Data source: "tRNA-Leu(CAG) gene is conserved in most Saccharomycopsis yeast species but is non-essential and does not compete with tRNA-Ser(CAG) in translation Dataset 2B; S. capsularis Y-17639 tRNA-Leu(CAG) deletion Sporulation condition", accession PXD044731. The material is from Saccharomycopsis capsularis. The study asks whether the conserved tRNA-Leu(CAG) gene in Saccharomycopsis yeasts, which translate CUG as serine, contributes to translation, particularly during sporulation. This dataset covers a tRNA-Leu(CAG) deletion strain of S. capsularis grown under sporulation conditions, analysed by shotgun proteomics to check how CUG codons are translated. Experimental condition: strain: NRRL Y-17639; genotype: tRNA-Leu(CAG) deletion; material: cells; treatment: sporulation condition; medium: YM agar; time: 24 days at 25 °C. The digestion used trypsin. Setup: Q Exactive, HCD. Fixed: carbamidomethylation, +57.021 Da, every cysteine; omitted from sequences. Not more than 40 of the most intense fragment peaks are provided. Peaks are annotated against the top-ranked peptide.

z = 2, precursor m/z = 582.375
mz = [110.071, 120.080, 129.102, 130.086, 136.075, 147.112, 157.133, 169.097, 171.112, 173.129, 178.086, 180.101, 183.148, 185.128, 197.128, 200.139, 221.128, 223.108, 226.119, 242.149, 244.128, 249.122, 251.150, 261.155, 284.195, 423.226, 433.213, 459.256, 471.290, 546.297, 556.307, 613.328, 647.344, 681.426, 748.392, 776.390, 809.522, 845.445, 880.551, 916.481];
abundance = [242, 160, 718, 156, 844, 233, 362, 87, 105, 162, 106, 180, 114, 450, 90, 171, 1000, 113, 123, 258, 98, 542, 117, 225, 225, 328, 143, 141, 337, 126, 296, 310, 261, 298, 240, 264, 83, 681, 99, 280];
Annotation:
y1+ +K 147.112
y2+ +N 261.155
y4+ +PI 471.290
y6+ +PL 681.426
y7+ +K 809.522
y8+ +A 880.551
b2+ +AL 185.128
b3+ +V 284.195
y1-H2O+ 129.102
y1-NH3+ 130.086
y2-NH3+ 244.128
a2+ 157.133
Potential peptides:
  ALVAKPLPINK (prob. 99%)
Modifications: none
Calculated monoisotopic mass: 1162.7438 Da
Explained intensity: 30%
Cleavages seen: 7 of 10
Protein match: Phenylalanine--tRNA ligase beta subunit (DASC09_018650, A0AAV5QHX1)
Protein positions: 371-381
Precursor neutral mass: 1162.735 Da
Cleavage: one end was not made by the enzyme
Order taken from the database: A1-L2, P6-L7, P8-I9